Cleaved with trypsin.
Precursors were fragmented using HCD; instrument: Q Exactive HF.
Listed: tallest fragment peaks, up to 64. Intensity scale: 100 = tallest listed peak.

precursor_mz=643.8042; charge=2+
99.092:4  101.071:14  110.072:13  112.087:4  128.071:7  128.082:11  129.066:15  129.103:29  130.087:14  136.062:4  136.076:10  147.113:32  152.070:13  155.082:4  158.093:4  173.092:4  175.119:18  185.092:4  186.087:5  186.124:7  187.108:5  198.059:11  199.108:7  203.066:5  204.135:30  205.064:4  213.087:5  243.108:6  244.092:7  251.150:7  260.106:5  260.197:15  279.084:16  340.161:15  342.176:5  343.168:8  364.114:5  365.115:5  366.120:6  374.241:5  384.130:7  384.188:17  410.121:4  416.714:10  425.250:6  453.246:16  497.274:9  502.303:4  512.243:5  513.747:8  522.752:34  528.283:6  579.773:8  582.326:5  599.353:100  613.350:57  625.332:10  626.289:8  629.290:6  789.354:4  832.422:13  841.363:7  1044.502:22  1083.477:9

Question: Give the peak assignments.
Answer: y9 2+ = 522.752, y1 = 147.113, y2 = 204.135, y1-H2O = 129.103, y9 = 1044.502, b4 = 340.161, b2 = 129.066, a2 = 101.071, y1-NH3 = 130.087, y7 = 832.422, y7 2+ = 416.714, b10 = 1083.477, y9-H2O 2+ = 513.747, y10 2+ = 579.773, y2-H2O = 186.124, b3 = 243.108, y2-NH3 = 187.108, R-NH3 immonium = 112.087

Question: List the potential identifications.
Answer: GANPDLRDEDGK
How sure: 0.99

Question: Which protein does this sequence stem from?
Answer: E3 ubiquitin-protein ligase hecd-1 (hecd-1, V6CLA2, Caenorhabditis elegans), residues 429 to 440; the same sequence is also encoded elsewhere (other genes: 1).